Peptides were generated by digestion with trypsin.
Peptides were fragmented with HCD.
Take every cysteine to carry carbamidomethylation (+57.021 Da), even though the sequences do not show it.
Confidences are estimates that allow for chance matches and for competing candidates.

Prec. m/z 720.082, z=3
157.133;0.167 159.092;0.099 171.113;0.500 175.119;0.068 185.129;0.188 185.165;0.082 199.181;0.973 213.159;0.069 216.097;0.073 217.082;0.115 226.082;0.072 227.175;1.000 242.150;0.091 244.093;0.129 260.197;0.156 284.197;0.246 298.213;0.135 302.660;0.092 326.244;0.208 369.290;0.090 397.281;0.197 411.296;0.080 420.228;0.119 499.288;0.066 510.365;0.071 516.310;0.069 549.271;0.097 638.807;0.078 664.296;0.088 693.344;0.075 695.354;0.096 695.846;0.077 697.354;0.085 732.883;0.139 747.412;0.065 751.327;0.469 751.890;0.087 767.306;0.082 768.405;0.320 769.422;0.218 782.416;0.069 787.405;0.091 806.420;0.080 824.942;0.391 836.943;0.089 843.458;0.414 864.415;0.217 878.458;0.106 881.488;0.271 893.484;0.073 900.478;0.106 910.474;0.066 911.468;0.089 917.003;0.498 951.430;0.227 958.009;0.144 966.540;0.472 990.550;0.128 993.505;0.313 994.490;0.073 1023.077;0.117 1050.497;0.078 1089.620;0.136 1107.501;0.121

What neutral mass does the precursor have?
2157.224 Da, calculated as (m/z − 1.00728) × 3.

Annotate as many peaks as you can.
227.175 -> b(2), 199.181 -> a(2), 171.113 -> internal-VA, 917.003 -> y(16)(2+), 966.540 -> y(17)(2+), 843.458 -> y(7), 824.942 -> y(14)(2+), 768.405 -> y(13)(2+), 881.488 -> y(15)(2+), 284.197 -> internal-LVA, 326.244 -> b(3), 397.281 -> b(4), 185.129 -> internal-AL, 157.133 -> internal-AL-28, 260.197 -> y(2), 732.883 -> y(12)(2+), 298.213 -> internal-ALL, 1023.077 -> y(18)(2+), 242.150 -> internal-QL, 697.354 -> internal-PTEQQL, 185.165 -> internal-LV-28, 510.365 -> b(5), 516.310 -> y(4), 213.159 -> internal-LV, 499.288 -> y(4)-17

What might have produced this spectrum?
ILVALLAAQRHEPTEQQLK (prob. 99%)

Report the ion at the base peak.
At m/z 227.175: b(2), corresponding to the first 2 residues (IL), charge 1+.

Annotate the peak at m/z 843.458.
m/z 843.458 is assigned as y(7), that is, the last 7 residues (PTEQQLK), charge 1+.

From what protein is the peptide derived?
Annexin (EmuJ_000041200, A0A087VWP5), residues 167 to 185.